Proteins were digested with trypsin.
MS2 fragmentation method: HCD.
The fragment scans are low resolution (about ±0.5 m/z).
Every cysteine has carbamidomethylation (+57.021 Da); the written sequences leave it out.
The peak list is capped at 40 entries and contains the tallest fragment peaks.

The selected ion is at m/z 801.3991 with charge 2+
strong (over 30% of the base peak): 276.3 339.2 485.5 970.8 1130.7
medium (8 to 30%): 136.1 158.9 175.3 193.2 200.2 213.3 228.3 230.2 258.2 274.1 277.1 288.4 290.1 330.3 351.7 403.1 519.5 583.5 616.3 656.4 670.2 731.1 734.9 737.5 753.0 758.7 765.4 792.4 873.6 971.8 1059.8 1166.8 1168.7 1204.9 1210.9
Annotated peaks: 175.3: y1; 258.2: b2-H2O; 276.3: b2; 288.4: y2; 403.1: y3; 485.5: b4-H2O; 737.5: y12 2+; 792.4: parent-H2O 2+; 873.6: y7; 970.8: y8; 971.8: y8 iso1
Top hit: QFVQEPLNQDDLR (confidence 0.99)
PTMs: none | Explained intensity: 34% | Bond coverage: 7 of 12 | Order taken from the database: V3-E5, L7-D10